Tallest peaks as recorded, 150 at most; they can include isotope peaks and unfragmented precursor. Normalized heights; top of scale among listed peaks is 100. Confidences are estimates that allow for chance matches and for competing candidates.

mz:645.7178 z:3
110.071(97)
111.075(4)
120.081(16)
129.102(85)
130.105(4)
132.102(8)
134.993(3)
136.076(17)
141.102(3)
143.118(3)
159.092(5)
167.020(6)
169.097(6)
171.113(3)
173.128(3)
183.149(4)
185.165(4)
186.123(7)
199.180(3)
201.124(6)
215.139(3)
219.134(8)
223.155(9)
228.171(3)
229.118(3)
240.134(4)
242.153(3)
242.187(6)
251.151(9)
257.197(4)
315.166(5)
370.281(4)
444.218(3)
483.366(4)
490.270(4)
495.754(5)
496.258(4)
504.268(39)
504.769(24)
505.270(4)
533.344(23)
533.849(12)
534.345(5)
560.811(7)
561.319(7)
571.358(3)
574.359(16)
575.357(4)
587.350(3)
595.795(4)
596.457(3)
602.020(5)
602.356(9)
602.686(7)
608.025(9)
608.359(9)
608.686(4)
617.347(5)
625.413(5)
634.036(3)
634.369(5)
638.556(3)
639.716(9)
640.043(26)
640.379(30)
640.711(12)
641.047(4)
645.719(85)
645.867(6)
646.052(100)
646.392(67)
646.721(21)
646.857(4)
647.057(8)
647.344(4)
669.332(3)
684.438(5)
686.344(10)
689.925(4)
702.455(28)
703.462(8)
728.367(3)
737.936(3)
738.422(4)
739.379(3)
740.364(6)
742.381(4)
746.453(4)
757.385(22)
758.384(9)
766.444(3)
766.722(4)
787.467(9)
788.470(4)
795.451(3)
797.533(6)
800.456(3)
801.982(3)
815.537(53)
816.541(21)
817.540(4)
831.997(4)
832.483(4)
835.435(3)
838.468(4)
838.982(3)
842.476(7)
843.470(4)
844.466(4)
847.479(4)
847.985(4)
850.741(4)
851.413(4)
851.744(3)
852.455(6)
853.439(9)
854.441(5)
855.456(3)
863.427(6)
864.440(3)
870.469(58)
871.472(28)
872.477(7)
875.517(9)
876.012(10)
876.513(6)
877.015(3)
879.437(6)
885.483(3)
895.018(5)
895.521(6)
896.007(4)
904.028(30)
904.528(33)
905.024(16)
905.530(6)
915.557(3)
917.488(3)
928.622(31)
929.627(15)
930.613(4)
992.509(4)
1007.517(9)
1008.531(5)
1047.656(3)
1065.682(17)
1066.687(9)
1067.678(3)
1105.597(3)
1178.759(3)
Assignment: KGSGNLEAIHIIKKLGGSL (prob. 99%)
Modified residues: none; Formula: C86H151N25O25; Calculated mass: 1934.1313 Da; Mass error: +0.1 ppm; Share of listed intensity explained: 75%; Protein's organism: Homo sapiens; Neutral mass: 1934.132 Da
Fragment matches:
  110.071 immonium H
  111.075 immonium H 13C
  132.102 y1+
  143.118 LG-CO internal
  169.097 b2-NH3+
  171.113 LG internal
  186.123 b2+
  201.124 y2-H2O+
  219.134 y2+
  223.155 IH-CO internal
  242.187 IK internal
  251.151 IH internal
  257.197 KK internal
  315.166 y4-H2O+
  370.281 IKK internal
  444.218 b5+
  483.366 IIKK internal
  495.754 b10-NH3++
  496.258 b10-NH3++ 13C
  504.268 b10++
  504.769 b10++ 13C
  505.270 b10++ 13C2
  533.344 y10++
  533.849 y10++ 13C
  560.811 b11++
  574.359 y6+
  575.357 y6+ 13C
  617.347 b12++
  625.413 y12++
  639.716 precursor-H2O+++
  640.043 precursor-NH3+++
  640.379 precursor-NH3+++ 13C
  640.711 precursor-NH3+++ 13C2
  641.047 precursor-NH3+++ 13C3
  645.719 precursor+++
  646.052 precursor+++ 13C
  646.392 precursor+++ 13C2
  646.721 precursor+++ 13C3
  669.332 b7-NH3+
  684.438 y7-H2O+
  686.344 b7+
  689.925 y13++
  702.455 y7+
  703.462 y7+ 13C
  739.379 b8-H2O+
  740.364 b8-NH3+
  757.385 b8+
  758.384 b8+ 13C
  797.533 y8-H2O+
  801.982 b15++
  815.537 y8+
  816.541 y8+ 13C
  817.540 y8+ 13C2
  831.997 y16++
  842.476 a9+
  852.455 b9-H2O+
  853.439 b9-NH3+
  854.441 b9-NH3+ 13C
  870.469 b9+
  871.472 b9+ 13C
  872.477 b9+ 13C2
  875.517 y17++
  876.012 y17++ 13C
  876.513 y17++ 13C2
  877.015 y17++ 13C3
  895.018 y18-H2O++
  895.521 y18-NH3++
  904.028 y18++
  904.528 y18++ 13C
  905.024 y18++ 13C2
  905.530 y18++ 13C3
  928.622 y9+
  929.627 y9+ 13C
  1007.517 b10+
  1047.656 y10-H2O+
  1065.682 y10+
  1066.687 y10+ 13C
  1178.759 y11+

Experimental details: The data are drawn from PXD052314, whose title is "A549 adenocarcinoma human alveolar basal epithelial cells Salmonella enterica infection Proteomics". Species in the dataset: Escherichia coli and Homo sapiens. Experimental condition: strain: A549; material: cells. Which protease was used? None; the peptides were measured undigested. Acquired on Orbitrap Exploris 480 with HCD.